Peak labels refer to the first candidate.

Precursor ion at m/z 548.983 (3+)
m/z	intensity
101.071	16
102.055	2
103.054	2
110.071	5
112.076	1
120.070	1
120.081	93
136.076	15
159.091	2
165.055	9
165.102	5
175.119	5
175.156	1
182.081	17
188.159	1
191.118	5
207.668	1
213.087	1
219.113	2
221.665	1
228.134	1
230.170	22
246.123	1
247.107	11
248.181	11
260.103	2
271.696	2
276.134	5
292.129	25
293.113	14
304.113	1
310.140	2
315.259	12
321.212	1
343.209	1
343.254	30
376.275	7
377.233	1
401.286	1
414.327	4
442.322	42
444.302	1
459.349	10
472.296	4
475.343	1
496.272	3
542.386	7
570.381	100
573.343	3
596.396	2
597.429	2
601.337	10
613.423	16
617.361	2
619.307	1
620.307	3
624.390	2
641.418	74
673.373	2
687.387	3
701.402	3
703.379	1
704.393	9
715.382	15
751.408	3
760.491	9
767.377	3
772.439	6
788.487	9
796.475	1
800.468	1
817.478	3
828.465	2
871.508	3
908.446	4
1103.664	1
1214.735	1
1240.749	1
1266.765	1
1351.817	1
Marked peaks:
175.119 → y1 +R
401.286 → y3 +LL
617.361 → y5 +SE
704.393 → y6 +S
817.478 → y7 +L
343.254 → b1 +(tmt)-I
472.296 → b2 +E
601.337 → b3 +E
715.382 → b4 +N
828.465 → b5 +I
315.259 → a1
444.302 → a2
573.343 → a3
687.387 → a4
800.468 → a5
102.055 → E immonium
230.170 → tag ion
Assignment: (tmt)-IEENILSSELLR
ID confidence: 90%
PTMs: a TMT 6/10/11-plex tag on the N-terminus; Monoisotopic mass: 1643.9297 Da; Backbone bonds with an ion: 9 of 11; Protein: Desmoglein-3 (DSG3, P32926); Protein positions: 276-287; Organism: Homo sapiens; Measured neutral mass: 1643.927 Da

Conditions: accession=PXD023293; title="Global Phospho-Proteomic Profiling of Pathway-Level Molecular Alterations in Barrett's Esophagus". Organism(s): Homo sapiens. Conditions of this sample: material: esophageal biopsy; multiplexed: Barrett's esophagus, paired adjacent normal and non-Barrett's control biopsies. Protease: trypsin. The data come from Q Exactive HF-X. The peak lists were processed by MaxQuant, which moves fragments of known charge to their 1+ m/z.